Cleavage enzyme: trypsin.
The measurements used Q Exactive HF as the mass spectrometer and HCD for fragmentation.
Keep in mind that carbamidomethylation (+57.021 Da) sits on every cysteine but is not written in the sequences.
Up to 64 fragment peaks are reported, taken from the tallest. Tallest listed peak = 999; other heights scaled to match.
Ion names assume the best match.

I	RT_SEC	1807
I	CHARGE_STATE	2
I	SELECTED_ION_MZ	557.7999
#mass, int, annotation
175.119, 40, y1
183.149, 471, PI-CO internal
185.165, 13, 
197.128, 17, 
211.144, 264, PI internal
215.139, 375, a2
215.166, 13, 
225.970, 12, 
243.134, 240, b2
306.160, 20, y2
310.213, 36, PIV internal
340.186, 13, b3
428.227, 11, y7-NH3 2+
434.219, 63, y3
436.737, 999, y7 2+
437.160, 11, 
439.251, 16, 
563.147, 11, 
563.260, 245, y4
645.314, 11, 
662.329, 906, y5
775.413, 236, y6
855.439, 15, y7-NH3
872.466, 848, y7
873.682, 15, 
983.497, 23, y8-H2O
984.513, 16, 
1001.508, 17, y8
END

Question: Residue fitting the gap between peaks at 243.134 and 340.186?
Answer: With a residue mass of 97.053, proline (P) matches the gap of 97.052.

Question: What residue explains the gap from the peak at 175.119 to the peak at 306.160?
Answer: For a gap of 131.041, the match is methionine (M), with residue mass 131.040.

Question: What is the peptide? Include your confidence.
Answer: LEPIVEQMR (confident)

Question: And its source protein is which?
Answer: Apolipoprotein AI (F2P81_017461, A0A2U9B5W9), residues 161 to 169 (other genes whose proteins hold it: 1).

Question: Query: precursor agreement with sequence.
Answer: Expected m/z 557.7999; deviation 0.0 ppm.

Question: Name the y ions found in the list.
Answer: y1, y2, y3, y4, y5, y6, y7 and y8.

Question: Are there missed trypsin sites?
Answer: Count: 0.